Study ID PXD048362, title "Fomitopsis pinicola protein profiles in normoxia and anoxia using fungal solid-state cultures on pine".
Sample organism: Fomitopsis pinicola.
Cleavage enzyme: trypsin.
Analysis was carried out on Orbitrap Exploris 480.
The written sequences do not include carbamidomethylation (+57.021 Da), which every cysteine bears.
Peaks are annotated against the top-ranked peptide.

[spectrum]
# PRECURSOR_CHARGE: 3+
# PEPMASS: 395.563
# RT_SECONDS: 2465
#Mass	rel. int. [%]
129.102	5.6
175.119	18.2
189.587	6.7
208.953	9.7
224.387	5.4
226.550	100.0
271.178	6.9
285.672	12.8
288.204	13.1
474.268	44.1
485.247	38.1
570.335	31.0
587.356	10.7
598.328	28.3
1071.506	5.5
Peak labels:
mz,ion
175.119,y1
288.204,y2
474.268,y4
587.356,y5
485.247,b4
598.328,b5
271.178,y2-NH3
570.335,a5
Possible peptides:
- VRDNLLGELR (prob. 0.99)
PTMs: none | Chemical formula: C50H89N17O16 | Monoisotopic mass: 1183.6673 Da | Bonds covered: 5 of 9 | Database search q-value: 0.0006 | Neutral mass: 1183.667 Da